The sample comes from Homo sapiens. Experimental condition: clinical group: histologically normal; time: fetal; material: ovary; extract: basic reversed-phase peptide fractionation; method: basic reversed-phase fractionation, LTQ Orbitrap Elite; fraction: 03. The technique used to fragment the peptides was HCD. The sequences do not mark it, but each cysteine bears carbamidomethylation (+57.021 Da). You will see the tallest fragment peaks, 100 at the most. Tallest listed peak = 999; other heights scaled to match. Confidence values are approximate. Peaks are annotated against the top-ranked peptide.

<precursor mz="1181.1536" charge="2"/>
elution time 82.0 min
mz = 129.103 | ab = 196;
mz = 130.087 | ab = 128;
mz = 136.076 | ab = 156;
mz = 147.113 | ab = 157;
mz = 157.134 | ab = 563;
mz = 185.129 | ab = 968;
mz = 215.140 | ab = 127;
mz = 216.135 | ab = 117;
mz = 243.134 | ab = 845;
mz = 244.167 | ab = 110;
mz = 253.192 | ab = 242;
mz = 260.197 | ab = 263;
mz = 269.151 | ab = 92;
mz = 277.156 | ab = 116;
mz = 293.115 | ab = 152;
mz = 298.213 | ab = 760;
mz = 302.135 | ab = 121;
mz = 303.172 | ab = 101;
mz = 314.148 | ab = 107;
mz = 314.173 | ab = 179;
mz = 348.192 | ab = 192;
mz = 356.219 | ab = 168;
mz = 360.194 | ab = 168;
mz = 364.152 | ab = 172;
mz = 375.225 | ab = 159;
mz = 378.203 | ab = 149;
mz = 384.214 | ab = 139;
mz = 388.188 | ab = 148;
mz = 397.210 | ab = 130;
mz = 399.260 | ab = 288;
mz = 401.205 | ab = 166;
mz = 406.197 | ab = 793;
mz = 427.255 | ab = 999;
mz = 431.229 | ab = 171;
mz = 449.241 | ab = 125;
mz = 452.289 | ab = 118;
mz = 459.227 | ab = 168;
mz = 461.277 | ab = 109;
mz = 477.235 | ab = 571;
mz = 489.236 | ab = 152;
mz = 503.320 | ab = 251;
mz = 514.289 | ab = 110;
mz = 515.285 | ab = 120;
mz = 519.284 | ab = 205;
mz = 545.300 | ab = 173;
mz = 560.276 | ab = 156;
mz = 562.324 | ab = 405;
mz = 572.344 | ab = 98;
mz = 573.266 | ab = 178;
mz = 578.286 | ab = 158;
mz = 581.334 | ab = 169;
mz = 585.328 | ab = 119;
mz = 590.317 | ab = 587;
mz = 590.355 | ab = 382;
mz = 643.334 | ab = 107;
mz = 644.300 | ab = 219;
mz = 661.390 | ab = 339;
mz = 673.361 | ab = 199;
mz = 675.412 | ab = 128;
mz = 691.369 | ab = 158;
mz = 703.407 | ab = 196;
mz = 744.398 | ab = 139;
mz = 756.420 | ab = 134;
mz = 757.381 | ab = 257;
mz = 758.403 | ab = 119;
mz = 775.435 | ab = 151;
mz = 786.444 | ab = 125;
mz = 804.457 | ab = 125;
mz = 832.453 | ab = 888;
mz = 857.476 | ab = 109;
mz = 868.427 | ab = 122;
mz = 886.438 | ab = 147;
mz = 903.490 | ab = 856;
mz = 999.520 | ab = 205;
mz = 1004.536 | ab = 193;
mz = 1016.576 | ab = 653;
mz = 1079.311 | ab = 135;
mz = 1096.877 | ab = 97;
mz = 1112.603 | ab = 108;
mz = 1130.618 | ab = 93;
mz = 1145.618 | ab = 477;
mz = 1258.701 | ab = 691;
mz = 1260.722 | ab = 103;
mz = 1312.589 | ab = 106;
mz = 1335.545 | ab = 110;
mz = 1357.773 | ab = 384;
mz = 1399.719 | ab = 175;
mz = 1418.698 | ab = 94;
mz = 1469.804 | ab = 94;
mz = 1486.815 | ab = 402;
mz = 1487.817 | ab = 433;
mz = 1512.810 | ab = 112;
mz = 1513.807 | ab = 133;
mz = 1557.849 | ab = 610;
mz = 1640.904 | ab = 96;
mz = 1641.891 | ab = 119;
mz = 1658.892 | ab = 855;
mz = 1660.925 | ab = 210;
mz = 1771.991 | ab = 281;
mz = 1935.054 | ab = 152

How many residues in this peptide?
A total of 22 residues.

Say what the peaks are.
129.103 y1-H2O; 130.087 y1-NH3; 136.076 immonium Y; 147.113 y1; 157.134 a2; 185.129 b2; 215.140 internal LT; 216.135 internal SK; 243.134 internal LE; 260.197 y2; 277.156 internal YL; 293.115 internal EY; 298.213 b3; 302.135 internal TAE; 314.148 internal AGNA; 314.173 internal ELA; 356.219 internal ILE; 360.194 internal YLT-H2O; 375.225 y3; 378.203 internal YLT; 388.188 internal LEY-H2O; 399.260 a4; 401.205 internal TAEV; 406.197 internal LEY; 427.255 b4; 449.241 internal YLTA; 503.320 y4; 519.284 internal ILEY; 562.324 a5; 572.344 y5-H2O; 590.317 b5; 590.355 y5; 661.390 y6; 675.412 a6; 703.407 b6; 758.403 y7-NH3; 775.435 y7; 786.444 b7-H2O; 804.457 b7; 832.453 y8; 857.476 b8-H2O; 903.490 y9; 1004.536 b9; 1016.576 y10; 1145.618 y11; 1258.701 y12; 1357.773 y13; 1469.804 y14-NH3; 1486.815 y14; 1487.817 y14 iso1; 1557.849 y15; 1640.904 y16-H2O; 1641.891 y16-NH3; 1658.892 y16; 1771.991 y17; 1935.054 y18

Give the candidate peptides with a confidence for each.
AILEYLTAEVLELAGNASKDLK
Conf.: very strong
Not ruled out: nothing close

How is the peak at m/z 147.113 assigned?
It is y1 at m/z 147.113: the last residue (K), charge 1+.

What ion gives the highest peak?
m/z 427.255, ion b4, the first 4 residues (AILE), charge 1+.